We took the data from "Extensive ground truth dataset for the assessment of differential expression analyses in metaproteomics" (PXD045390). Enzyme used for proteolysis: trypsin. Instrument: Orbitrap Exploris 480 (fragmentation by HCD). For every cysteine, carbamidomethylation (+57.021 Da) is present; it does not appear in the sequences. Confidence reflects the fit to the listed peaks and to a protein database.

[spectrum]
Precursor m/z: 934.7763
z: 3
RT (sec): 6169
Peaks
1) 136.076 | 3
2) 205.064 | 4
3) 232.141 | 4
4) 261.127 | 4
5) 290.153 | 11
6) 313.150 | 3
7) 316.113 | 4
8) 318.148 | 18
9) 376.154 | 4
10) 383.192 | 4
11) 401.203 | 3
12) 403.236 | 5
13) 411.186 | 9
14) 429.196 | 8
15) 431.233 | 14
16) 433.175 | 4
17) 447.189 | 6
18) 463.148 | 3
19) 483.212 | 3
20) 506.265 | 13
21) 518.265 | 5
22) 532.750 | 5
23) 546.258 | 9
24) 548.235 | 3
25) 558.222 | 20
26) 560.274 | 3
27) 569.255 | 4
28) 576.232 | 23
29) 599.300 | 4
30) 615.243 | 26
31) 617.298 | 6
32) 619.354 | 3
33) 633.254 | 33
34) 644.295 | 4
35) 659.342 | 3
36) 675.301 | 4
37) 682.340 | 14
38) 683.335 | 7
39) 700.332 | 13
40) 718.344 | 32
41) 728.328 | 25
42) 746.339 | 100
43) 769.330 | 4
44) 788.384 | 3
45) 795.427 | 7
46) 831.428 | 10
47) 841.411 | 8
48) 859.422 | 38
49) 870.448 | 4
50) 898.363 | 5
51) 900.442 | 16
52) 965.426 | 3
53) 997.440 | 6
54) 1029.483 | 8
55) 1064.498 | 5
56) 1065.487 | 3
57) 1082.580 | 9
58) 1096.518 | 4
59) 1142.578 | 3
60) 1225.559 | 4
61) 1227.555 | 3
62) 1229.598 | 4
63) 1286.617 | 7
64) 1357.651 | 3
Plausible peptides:
1. MGAHTANPGQVYFAAGSLEPEDIVDGR (very likely, 90%)
Calculated mass: 2801.3079 Da
Mass error: -0.3 ppm
Bond coverage: 11 of 26
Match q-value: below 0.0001
Peak assignments:
mz,ion
136.076,immonium Y
232.141,y2
483.212,b10²⁺
532.750,b11²⁺
569.255,b6
788.384,y15²⁺
900.442,y8
965.426,b10
1029.483,y9
1064.498,b11
1142.578,y10
1227.555,b12
1229.598,y11
1286.617,y12
1357.651,y13